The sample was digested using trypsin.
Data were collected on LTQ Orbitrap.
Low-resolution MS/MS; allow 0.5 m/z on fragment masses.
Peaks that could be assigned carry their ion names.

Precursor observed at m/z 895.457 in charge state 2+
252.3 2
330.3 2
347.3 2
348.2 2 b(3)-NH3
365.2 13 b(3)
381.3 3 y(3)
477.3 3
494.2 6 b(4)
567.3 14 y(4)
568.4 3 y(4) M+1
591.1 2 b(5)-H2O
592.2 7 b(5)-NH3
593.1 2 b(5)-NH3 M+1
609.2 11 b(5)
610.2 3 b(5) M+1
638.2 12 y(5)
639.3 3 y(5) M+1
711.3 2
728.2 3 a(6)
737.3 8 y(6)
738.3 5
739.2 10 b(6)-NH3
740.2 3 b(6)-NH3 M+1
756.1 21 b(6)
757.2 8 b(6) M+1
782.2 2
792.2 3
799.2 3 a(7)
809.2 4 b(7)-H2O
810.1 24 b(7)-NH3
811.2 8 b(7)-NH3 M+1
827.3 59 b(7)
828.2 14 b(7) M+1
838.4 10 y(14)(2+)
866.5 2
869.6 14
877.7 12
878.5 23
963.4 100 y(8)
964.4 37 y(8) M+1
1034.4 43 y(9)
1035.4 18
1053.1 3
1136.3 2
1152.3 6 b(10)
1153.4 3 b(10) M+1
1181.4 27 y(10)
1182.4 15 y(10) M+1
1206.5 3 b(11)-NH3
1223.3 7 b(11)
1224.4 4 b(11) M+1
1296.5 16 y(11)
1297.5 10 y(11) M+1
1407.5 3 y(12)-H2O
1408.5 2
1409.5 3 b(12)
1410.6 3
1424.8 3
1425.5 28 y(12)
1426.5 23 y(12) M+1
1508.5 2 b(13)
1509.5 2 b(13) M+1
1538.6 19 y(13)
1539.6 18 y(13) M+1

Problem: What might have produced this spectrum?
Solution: NHIEDFAPEVAWVTR(+6)
Confidence in the match: 99%
Lower-ranked matches: none in contention

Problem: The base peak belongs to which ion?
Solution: Peak m/z 963.4 -> y(8): the last 8 residues (PEVAWVTR), charge 1+.

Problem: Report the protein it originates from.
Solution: Bifunctional glutamate/proline--tRNA ligase (Eprs1, Q8CGC7), residues 1092 to 1106.

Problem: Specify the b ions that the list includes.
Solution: b3, b4, b5, b6, b7, b10, b11, b12 and b13.

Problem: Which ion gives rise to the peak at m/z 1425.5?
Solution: m/z 1425.5, ion y(12), the last 12 residues (EDFAPEVAWVTR), charge 1+.